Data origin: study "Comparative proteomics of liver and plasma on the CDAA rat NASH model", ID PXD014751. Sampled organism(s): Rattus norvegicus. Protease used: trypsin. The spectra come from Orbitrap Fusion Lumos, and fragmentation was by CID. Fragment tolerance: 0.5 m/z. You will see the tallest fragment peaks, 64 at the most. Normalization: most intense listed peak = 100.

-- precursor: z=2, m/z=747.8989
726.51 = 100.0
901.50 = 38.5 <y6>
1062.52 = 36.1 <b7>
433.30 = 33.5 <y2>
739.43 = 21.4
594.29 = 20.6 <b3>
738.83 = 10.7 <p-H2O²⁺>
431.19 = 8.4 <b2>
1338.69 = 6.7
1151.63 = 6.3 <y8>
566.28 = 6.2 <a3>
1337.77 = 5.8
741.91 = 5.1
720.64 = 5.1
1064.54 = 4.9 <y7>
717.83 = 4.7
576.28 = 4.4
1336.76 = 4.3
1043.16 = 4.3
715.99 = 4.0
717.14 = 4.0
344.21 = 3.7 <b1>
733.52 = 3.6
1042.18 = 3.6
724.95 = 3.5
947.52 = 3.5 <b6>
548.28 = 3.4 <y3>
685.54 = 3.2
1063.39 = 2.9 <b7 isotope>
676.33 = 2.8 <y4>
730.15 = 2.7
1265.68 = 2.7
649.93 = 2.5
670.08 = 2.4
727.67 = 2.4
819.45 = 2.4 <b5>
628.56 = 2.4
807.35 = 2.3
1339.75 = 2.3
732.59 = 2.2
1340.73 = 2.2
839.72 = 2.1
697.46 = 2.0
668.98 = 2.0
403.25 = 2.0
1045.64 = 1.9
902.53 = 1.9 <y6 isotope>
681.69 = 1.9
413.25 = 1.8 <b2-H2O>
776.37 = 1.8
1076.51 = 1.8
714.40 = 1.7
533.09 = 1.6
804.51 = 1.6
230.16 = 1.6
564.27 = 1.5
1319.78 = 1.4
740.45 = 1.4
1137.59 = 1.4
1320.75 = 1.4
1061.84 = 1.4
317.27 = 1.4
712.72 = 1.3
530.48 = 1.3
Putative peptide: (+229.16)-NSYPQQDGK(+229.16)
Assignment confidence: 0.99
Modifications: a TMT 6/10/11-plex tag on the N-terminus and a TMT 6/10/11-plex tag on K9 | Calculated mass: 1493.7880 Da | Precursor error: -3.2 ppm | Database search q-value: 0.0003 | Source protein: Prolyl endopeptidase (Prep, O70196) | Measured neutral mass: 1493.783 Da | Termini: one end was not made by the enzyme